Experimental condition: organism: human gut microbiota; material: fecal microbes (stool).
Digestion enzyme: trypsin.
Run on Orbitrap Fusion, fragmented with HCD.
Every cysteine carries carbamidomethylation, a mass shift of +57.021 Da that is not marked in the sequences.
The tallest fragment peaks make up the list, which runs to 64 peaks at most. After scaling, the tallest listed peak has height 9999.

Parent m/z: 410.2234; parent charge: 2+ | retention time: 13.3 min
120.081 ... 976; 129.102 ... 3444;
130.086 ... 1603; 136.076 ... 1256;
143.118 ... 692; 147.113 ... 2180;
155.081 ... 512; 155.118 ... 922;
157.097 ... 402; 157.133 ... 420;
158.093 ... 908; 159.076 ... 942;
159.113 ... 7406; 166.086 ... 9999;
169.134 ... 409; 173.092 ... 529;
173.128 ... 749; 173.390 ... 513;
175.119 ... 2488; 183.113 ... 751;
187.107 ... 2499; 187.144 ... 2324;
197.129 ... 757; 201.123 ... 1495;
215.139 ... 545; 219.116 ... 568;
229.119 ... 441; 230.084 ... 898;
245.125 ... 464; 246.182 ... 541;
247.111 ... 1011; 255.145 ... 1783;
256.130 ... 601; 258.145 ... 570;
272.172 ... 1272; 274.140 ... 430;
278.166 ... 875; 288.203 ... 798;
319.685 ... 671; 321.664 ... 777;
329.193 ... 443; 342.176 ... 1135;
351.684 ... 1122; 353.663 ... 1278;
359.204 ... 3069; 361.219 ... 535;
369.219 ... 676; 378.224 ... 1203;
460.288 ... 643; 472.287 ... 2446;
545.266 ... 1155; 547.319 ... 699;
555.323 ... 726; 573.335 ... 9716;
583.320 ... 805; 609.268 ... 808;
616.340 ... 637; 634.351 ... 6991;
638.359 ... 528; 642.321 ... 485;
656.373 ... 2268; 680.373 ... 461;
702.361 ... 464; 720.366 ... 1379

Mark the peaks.
  175.119 y(1)
  272.172 y(2)
  359.204 y(3)
  472.287 y(4)
  573.335 y(5)
  720.366 y(6)
  247.111 b(2)
  158.093 y(1)-17
  255.145 y(2)-17
  342.176 y(3)-17
  555.323 y(5)-18
  278.166 y(5)-18^2
  656.373 y(6)-64
  702.361 y(6)-18
  351.684 y(6)-18^2
  183.113 b(2)-64
  219.116 a(2)
  378.224 parent-64^2

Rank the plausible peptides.
VM(+15.99)TISPR
How sure: 0.99

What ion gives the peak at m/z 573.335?
m/z 573.335, ion y(5), the last 5 residues (TISPR), charge 1+.

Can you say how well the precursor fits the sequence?
That is an error of +0.3 ppm, since the calculated m/z is 410.2233.

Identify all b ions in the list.
b2.

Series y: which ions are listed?
y1, y2, y3, y4, y5 and y6.